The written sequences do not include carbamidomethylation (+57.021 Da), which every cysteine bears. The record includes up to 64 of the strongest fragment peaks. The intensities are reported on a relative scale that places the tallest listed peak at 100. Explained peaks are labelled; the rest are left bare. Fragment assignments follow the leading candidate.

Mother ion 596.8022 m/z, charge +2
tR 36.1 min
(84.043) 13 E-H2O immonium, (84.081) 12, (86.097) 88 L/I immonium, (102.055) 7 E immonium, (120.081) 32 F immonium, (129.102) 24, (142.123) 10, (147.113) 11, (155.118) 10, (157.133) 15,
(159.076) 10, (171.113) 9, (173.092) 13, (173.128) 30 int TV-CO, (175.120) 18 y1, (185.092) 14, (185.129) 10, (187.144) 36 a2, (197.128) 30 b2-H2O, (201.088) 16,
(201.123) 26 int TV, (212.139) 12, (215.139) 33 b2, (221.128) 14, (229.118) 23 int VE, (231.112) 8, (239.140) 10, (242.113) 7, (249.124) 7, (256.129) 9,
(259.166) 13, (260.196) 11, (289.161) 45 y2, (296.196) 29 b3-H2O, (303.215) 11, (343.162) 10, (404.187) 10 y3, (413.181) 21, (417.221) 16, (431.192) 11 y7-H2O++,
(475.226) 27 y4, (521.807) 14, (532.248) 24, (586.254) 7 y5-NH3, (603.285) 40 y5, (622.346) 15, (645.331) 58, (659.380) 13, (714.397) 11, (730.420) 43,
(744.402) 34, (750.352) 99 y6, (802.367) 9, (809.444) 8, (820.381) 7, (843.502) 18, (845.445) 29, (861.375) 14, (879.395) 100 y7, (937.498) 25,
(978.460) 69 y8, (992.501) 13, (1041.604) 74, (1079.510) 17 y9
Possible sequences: {"LTVEFQADNR": "99%"}
Modified residues: none
Theoretical neutral mass: 1191.5884 Da
Matched intensity: 53%
Backbone bonds with an ion: 9 of 9
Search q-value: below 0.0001
Source protein: alpha-glucosidase (SMACR_05780, A0A8S8ZEP9)
Observed mass: 1191.590 Da

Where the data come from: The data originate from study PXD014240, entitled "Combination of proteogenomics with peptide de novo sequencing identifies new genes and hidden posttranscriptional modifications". Species of origin: Sordaria macrospora. Conditions of this sample: strain: R19027 (wild type); genotype: wild type; genome: PRJNA391581; material: mycelium; time: 7 days; medium: BMM liquid medium; method: trypsin digestion, pH 8. The enzyme used for digestion was trypsin.